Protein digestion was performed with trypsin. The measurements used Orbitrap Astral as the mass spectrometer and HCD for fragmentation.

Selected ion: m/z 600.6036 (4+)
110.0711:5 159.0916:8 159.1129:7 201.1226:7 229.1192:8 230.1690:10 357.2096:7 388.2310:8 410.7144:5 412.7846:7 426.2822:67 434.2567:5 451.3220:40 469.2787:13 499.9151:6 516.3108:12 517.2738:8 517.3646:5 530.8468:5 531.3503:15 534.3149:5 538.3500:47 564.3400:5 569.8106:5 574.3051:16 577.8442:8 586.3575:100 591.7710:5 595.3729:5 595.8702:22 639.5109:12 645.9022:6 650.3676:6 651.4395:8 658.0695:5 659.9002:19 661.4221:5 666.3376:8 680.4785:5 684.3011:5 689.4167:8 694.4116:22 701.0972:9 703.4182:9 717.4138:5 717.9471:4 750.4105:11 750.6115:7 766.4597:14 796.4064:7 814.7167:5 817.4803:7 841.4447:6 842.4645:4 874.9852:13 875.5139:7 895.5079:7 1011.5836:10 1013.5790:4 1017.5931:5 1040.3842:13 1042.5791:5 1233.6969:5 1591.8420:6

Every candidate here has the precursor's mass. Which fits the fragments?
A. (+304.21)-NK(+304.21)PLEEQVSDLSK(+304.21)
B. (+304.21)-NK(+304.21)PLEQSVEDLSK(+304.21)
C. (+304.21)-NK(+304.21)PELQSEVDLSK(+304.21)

Choose B, (+304.21)-NK(+304.21)PLEQSVEDLSK(+304.21).

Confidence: 0.99
Assignments: 451.3220 [y1+]; 538.3500 [y2+]; 651.4395 [y3+]; 766.4597 [y4+]; 895.5079 [y5+]; 426.2822 [b2++]; 531.3503 [b4++]; 595.8702 [b5++]; 659.9002 [b6++]; 703.4182 [b7++]; 817.4803 [b9++]; 874.9852 [b10++]; 694.4116 [b7-H2O++]